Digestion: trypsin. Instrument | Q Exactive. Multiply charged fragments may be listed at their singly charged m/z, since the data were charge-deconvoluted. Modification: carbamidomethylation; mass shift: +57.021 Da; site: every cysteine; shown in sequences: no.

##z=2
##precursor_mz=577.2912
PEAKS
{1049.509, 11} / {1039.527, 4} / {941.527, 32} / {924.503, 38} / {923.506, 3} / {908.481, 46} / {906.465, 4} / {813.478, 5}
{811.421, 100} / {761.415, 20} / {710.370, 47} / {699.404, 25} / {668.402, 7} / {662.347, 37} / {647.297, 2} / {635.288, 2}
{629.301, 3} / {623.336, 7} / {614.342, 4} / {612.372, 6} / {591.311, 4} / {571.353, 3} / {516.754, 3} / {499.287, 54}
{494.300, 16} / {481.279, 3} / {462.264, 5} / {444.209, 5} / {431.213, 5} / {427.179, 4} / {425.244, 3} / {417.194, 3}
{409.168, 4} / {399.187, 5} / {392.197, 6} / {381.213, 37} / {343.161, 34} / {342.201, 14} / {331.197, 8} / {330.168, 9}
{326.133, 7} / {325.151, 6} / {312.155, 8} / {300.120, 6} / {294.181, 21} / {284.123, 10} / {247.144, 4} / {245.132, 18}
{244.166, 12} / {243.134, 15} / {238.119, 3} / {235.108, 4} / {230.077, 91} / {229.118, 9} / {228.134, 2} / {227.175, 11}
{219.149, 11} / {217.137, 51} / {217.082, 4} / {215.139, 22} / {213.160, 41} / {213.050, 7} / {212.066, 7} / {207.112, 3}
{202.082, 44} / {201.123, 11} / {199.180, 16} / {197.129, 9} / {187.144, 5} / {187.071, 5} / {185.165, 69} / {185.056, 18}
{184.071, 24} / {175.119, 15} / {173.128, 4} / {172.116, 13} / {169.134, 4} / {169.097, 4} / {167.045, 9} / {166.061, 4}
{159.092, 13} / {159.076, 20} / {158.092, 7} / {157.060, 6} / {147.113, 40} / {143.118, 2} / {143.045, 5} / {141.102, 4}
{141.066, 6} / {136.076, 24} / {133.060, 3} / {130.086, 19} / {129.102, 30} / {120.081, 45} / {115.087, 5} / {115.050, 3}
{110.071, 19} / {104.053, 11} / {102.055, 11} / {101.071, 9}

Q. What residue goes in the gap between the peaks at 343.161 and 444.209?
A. The gap equals 101.048 and corresponds to threonine (T), which has a residue mass of 101.048.

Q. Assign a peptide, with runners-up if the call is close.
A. NDLTSELSFK
Confidence: secure

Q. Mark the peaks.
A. 811.421 = y7; 230.077 = b2; 710.370 = y6; 120.081 = immonium F; 202.082 = a2; 147.113 = y1; 924.503 = y8; 381.213 = y3; 343.161 = b3; 129.102 = y1-18; 294.181 = y2; 130.086 = y1-17; 494.300 = y4; 102.055 = immonium E; 330.168 = internal DLT; 312.155 = internal DLT-18; 326.133 = b3-17; 213.050 = b2-17; 212.066 = b2-18; 623.336 = y5; 325.151 = b3-18; 444.209 = b4; 431.213 = internal LTSE; 1039.527 = y9; 427.179 = b4-17